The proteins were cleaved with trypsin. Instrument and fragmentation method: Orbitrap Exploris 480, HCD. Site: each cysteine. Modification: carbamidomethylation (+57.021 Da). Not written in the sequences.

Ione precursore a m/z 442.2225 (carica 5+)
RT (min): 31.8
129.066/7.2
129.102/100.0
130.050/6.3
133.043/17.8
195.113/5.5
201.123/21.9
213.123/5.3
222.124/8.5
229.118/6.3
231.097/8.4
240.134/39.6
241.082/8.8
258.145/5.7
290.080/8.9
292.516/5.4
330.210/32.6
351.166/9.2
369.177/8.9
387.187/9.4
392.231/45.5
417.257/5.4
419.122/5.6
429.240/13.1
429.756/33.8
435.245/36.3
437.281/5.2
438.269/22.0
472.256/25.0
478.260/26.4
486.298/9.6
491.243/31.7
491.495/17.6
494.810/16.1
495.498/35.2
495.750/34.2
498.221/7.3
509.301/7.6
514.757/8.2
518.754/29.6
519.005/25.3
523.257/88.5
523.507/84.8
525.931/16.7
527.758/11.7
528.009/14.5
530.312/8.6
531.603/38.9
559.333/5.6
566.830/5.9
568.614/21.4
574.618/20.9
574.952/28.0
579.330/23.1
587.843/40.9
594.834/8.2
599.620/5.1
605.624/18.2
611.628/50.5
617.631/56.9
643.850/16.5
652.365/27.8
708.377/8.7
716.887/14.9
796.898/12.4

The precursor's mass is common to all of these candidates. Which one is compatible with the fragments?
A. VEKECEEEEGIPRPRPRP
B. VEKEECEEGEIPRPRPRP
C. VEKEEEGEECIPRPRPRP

VEKEECEEGEIPRPRPRP, choice B. The counts of b and y ions that match are 13 for A, 16 for B and 9 for C.

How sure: 99%
Annotated peaks:
- 133.043: imm C(cam)
- 201.123: a2+
- 229.118: b2+
- 292.516: y7+++
- 330.210: y8+++
- 369.177: int(EKE-H2O)
- 387.187: int(EKE)
- 392.231: y10+++
- 419.122: int(EEC)
- 429.756: y7-NH3++
- 435.245: y11+++
- 438.269: y7++
- 478.260: y12+++
- 486.298: y8-NH3++
- 494.810: y8++
- 531.603: y13+++
- 559.333: y9++
- 574.618: y14+++
- 574.952: y14+++ isotope
- 579.330: y10-NH3++
- 587.843: y10++
- 617.631: y15+++
- 643.850: y11-NH3++
- 652.365: y11++
- 708.377: y12-NH3++
- 716.887: y12++
- 796.898: y13++